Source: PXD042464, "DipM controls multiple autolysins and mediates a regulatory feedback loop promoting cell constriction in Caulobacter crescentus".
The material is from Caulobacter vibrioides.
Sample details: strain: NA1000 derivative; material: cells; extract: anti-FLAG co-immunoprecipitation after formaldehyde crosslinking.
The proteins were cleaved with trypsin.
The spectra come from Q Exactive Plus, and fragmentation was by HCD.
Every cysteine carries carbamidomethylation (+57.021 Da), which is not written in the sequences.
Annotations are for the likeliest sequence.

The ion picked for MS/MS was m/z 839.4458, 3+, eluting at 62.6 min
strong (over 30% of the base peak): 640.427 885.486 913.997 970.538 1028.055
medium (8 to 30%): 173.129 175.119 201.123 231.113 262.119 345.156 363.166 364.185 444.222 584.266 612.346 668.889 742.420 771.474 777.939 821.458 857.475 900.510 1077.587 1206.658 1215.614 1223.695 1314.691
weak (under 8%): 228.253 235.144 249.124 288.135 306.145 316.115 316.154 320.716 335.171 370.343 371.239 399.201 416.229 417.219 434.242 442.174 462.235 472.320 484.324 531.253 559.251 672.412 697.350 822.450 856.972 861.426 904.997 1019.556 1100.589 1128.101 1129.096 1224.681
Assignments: 175.12: y1 +R, 371.24: y3 +PV, 640.43: y5 +IR, 320.72: y5(2+), 1223.70: y11, 612.35: y11(2+), 668.89: y12(2+) +L, 742.42: y13(2+) +F, 777.94: y14(2+) +A, 821.46: y15(2+) +S, 856.97: y16(2+) +A, 885.49: y17(2+) +G, 914.00: y18(2+) +G, 970.54: y19(2+) +L, 1028.06: y20(2+) +D, 1077.59: y21(2+) +V, 1128.10: y22(2+) +T, 262.12: b3 +GGF, 363.17: b4 +T, 462.24: b5 +V, 1206.66: y11-NH3, 905.00: y18-H2O(2+), 345.16: b4-H2O, 444.22: b5-H2O, 559.25: b6-H2O, 335.17: a4, 434.24: a5, 231.11: FT-H2O internal, 249.12: FT internal, 288.14: GFT-H2O internal, 306.15: GFT internal, 584.27: PGSQVD internal
Call: GGFTVDLGGASAFLPGSQVDIRPVR, 0.99
Modified residues: none
Chemical formula: C112H178N32O34
Theoretical neutral mass: 2515.3183 Da
Precursor mass error: -1.1 ppm
Intensity explained: 76%
Backbone bonds with an ion: 15 of 24
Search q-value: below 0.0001
Protein: 30S ribosomal protein S1 (CCNA_03702, A0A0H3CCW5)
Precursor neutral mass: 2515.316 Da
Likely also present: SLYVDEAEVEAAILR, charge 2, m/z 839.44; its peaks: 201.12: b2, 364.19: b3, 771.47: y7, 900.51: y8, 1100.59: y10, 1215.61: y11, 1314.69: y12